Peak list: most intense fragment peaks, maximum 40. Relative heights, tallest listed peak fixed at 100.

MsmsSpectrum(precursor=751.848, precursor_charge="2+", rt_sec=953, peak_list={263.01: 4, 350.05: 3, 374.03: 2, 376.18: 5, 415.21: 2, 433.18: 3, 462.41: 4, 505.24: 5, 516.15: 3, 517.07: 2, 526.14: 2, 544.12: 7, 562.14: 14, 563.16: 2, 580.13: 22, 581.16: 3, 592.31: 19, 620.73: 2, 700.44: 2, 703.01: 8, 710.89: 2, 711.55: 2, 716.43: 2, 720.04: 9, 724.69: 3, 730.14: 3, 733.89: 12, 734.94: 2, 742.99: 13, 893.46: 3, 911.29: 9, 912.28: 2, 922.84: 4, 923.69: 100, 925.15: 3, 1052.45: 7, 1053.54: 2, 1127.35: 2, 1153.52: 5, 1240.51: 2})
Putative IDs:
#1 M[+15.9949]DSTEPAYSEK[+229.1629] | very high
Formula: C60[13C]4H100N13[15N]O25S
Theoretical neutral mass: 1501.6809 Da
Cleavages seen: 7 of 10
Measured neutral mass: 1501.681 Da
Stretches of unproven order: M1-D2, P6-Y8
Ions assigned: y1 (376.18); y2 (505.24); y3 (592.31); y6 (923.69); y6^2 (462.41); y7 (1052.45); y8 (1153.52); y9 (1240.51); y9^2 (620.73); b2 (263.01); b3 (350.05); b5 (580.13); b8 (911.29); b10 (1127.35); b4-H2O (433.18); b5-H2O (562.14); b7-H2O (730.14); parent-H2O^2 (742.99); b5-H2O 13C (563.16); b5 13C (581.16); b8 13C (912.28); y7 13C (1053.54)

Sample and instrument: Organisms in this study: Homo sapiens and Mus musculus. Recorded for this sample: material: hippocampus; tmt channels: Ubqln2 knockout and wild type littermates mixed; method: TMT10-plex SPS-MS3, Orbitrap Fusion; fraction: 4. enzyme=trypsin. Fragmentation | CID. The fragment scans are low resolution (about ±0.5 m/z).